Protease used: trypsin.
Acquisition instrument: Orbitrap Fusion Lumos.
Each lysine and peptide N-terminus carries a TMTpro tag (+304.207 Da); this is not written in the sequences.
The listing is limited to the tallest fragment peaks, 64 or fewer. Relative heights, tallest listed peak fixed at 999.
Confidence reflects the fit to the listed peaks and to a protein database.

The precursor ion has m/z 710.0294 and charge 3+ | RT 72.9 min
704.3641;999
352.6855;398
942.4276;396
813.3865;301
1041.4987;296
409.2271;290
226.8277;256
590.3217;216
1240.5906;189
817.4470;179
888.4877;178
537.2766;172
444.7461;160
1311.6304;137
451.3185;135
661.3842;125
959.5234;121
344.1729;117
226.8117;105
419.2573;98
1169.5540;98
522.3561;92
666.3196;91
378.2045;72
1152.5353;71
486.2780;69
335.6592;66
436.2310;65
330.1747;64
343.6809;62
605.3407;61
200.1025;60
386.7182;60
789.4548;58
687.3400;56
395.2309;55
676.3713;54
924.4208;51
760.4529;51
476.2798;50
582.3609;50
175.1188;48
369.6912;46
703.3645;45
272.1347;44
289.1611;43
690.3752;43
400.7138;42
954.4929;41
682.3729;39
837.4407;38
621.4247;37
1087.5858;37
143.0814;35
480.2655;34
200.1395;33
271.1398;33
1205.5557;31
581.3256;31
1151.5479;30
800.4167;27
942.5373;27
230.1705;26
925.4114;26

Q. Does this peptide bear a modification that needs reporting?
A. Modifications to report: none.

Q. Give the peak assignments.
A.
175.12  y1
289.16  y2
436.23  y3
537.28  y4
666.32  y5
813.39  y6
942.43  y7
1041.50  y8
1169.55  y9
1240.59  y10
1311.63  y11
419.26  b1
476.28  b2
590.32  b3
704.36  b4
817.45  b5
888.49  b6
959.52  b7
1087.59  b8
272.13  y2-17
924.42  y7-18
925.41  y7-17
1151.55  y9-18
1152.54  y9-17
687.34  b4-17
800.42  b5-17
676.37  a4
789.45  a5
143.08  int AA
200.10  int AQ
271.14  int AAQ

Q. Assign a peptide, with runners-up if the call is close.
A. NGNNLAAQVEFETFNR (99%)

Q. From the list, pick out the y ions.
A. y1, y2, y3, y4, y5, y6, y7, y8, y9, y10 and y11.